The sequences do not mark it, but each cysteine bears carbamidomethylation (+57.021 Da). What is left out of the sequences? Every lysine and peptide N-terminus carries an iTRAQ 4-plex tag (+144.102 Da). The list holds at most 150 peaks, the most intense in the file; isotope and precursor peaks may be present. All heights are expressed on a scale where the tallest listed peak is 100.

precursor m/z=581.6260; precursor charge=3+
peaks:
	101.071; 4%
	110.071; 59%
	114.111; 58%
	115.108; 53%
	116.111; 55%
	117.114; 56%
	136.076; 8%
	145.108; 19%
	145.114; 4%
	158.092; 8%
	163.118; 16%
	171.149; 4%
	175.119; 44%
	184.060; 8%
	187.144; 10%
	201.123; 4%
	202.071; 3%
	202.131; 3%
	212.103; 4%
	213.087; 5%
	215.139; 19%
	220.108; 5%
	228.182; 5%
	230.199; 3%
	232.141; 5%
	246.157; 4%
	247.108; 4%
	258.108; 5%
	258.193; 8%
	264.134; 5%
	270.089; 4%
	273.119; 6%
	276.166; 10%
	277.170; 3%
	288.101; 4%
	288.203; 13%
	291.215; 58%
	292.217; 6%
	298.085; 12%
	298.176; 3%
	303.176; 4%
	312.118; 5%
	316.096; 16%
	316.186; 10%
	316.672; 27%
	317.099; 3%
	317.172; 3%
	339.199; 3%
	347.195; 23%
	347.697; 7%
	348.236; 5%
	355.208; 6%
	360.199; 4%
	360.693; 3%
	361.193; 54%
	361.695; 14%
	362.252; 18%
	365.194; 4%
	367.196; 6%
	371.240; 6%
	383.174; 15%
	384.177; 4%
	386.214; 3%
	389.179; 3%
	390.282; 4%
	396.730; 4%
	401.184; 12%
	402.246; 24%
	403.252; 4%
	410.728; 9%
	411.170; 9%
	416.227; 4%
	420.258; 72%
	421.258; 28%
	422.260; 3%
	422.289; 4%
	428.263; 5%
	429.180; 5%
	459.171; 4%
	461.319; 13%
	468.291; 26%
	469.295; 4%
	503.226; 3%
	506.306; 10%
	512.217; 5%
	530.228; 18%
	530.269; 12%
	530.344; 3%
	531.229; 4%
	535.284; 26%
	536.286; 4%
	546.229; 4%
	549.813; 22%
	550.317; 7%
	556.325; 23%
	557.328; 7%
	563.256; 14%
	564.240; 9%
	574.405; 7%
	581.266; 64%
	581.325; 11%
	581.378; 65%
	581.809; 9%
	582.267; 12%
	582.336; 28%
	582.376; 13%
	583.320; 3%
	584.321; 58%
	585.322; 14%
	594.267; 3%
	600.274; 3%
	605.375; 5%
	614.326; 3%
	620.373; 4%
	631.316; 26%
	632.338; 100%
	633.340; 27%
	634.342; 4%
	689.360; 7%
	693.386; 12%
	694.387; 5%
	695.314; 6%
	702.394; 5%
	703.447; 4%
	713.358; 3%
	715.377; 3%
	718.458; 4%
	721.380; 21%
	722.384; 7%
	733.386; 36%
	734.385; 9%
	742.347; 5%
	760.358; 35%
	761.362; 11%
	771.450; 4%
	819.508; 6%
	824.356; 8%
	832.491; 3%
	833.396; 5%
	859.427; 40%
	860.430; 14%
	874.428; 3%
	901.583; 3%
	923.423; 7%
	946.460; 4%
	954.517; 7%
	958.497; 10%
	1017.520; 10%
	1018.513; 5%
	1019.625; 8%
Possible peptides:
* IYYHVVETGSM(ox)GAR | 0.99
Modified residues: oxidation on M11 | Elemental formula: C74[13C]3H119N20[15N]O23S | Monoisotopic mass: 1741.8579 Da | Intensity explained: 38% | Backbone bonds with an ion: 10 of 13 | Source protein: Transmembrane 9 superfamily member 2 (Tm9sf2, P58021) | Residues: 215-228 | Protein's organism: Mus musculus | Order not shown by the fragments: G9-M11
Peak labels: 110.071 H immonium, 114.111 reporter ion, 115.108 reporter ion, 116.111 reporter ion, 117.114 reporter ion, 136.076 Y immonium, 145.108 cleaved tag, 158.092 y1-NH3, 175.119 y1, 230.199 a1, 246.157 y2, 258.193 b1, 303.176 y3, 361.193 b4++, 361.695 b4++ isotope, 386.214 y4-CH4SO, 410.728 b5++, 530.269 y6-CH4SO, 556.325 a3, 557.328 a3 isotope, 584.321 b3, 585.322 b3 isotope, 594.267 y6, 631.316 y7-CH4SO, 693.386 a4, 694.387 a4 isotope, 695.314 y7, 721.380 b4, 722.384 b4 isotope, 760.358 y8-CH4SO, 761.362 y8-CH4SO isotope, 824.356 y8, 859.427 y9-CH4SO, 860.430 y9-CH4SO isotope, 923.423 y9, 958.497 y10-CH4SO

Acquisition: Species: Mus musculus. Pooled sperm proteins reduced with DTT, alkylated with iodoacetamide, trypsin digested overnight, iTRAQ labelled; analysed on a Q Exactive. Experimental condition: material: sperm; itraq mix: Cmtm4 knockout and wild type. Peptides were generated by digestion with trypsin. Instrument: Q Exactive.